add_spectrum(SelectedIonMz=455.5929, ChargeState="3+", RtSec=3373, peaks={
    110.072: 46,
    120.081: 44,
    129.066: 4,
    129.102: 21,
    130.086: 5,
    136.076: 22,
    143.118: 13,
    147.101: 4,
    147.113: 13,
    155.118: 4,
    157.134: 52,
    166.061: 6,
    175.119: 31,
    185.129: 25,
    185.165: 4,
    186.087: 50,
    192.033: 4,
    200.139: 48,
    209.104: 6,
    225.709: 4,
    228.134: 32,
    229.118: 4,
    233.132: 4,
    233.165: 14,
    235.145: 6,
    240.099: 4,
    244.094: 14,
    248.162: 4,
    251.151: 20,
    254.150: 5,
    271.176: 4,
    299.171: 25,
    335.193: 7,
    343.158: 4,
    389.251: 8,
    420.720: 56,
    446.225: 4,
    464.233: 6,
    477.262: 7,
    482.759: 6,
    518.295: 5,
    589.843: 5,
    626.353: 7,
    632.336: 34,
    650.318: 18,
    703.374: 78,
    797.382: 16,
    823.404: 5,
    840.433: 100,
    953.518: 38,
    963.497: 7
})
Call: LANILHANELTR - confident, 99%
Mods: none; Theoretical neutral mass: 1363.7572 Da; Mass error: -0.2 ppm; Share of listed intensity explained: 72%; Backbone bonds with an ion: 9 of 11; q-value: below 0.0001; Source protein: Short-chain dehydrogenase TIC 32, chloroplastic (A0A3Q7FH53); Organism: Solanum lycopersicum; Neutral mass: 1363.757 Da
Assigned peaks:
840.433	y7
703.374	y6
420.720	y7(2+)
157.134	a2
186.087	AN internal
200.139	NI-CO internal
110.072	imm H
953.518	y8
632.336	y5
228.134	NI internal
175.119	y1
185.129	b2
299.171	b3
251.151	LH internal
244.094	NE internal
389.251	y3
477.262	y8(2+)
209.104	HA internal
518.295	y4
823.404	y7-NH3
271.176	a3

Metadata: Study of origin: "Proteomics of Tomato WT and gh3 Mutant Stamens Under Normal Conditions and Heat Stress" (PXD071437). Organism: Solanum lycopersicum. Sample conditions: strain: Micro-Tom; material: stamens from 10 mm floral buds. The digestion used trypsin. Tandem mass spectra were obtained on Q Exactive.